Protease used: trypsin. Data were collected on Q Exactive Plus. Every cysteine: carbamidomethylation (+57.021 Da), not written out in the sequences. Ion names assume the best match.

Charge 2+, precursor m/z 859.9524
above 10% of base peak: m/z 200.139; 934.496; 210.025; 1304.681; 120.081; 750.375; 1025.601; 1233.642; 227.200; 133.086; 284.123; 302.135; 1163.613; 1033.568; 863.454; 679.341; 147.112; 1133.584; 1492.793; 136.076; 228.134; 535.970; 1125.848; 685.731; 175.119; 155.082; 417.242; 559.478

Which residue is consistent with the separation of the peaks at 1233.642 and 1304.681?
Difference 71.039, in line with alanine (A) (residue mass 71.037).

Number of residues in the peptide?
16 residues long.

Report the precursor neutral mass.
The value is 1717.890 Da, the product of (m/z − 1.00728) and 2.

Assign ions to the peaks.
- 175.119: y1
- 417.242: y3
- 679.341: y5
- 750.375: y6
- 863.454: y7
- 934.496: y8
- 1033.568: y9
- 1233.642: y11
- 1304.681: y12
- 302.135: b3
- 155.082: b2-H2O
- 284.123: b3-H2O
- 120.081: immonium F

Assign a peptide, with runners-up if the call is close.
ATEIAAEVALAFDEIR, confident

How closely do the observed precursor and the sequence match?
Referenced to the computed m/z of 859.9516, the error is +0.9 ppm.

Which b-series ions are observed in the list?
b3.